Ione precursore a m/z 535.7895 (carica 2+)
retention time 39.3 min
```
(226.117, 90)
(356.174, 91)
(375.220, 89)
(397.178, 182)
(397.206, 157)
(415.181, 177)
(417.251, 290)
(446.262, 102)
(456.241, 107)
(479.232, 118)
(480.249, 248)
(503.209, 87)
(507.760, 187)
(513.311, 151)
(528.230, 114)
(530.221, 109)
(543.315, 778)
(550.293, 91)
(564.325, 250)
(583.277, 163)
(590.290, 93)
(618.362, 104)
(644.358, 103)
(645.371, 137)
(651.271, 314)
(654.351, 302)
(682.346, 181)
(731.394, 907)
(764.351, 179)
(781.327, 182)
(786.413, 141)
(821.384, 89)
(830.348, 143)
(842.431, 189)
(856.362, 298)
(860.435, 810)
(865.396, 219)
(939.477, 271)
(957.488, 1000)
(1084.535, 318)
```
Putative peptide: LPESTPAVEK
Confidence: firm
Calculated monoisotopic mass: 1069.5655 Da | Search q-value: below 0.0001 | Species: Schizosaccharomyces pombe | Observed mass: 1069.564 Da | Order not shown by the fragments: V8-K10
Peaks accounted for:
375.22,y3
397.21,internal PAVE
415.18,internal PEST
446.26,y4
543.32,y5
644.36,y6
731.39,y7
842.43,y8-H2O
860.44,y8
939.48,y9-H2O
957.49,y9

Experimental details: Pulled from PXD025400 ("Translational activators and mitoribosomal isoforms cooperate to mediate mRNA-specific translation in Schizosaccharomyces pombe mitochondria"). organism=Schizosaccharomyces pombe 927. Sample details: material: mitochondria; extract: anti-cMyc immunoprecipitate. Digestion protease: trypsin. Which instrument? timsTOF Pro.